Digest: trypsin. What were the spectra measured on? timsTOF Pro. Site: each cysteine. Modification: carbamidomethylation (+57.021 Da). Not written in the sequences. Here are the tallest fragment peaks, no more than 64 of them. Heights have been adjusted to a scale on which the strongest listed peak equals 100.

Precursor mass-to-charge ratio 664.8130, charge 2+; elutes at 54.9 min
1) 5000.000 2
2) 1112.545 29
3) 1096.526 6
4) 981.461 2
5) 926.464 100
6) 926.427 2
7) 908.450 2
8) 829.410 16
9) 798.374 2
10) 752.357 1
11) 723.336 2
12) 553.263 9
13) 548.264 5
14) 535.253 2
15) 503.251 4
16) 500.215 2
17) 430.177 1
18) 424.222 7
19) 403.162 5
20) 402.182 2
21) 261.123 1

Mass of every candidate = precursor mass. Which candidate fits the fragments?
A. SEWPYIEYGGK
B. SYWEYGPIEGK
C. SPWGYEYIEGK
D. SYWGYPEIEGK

SEWPYIEYGGK, candidate A. Matches (b and y ions) = 7 for A, 0 for B, 0 for C and 0 for D.

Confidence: 0.99
Peak annotations: 926.46 (y8) | 1112.55 (y9) | 829.41 (y7) | 553.26 (y5) | 424.22 (y4) | 403.16 (b3) | 548.26 (y9-NH3^2) | 503.25 (internal-PYIE) | 908.45 (y8-H2O) | 723.34 (internal-PYIEYG) | 500.22 (b4) | 535.25 (y5-H2O) | 261.12 (internal-PY)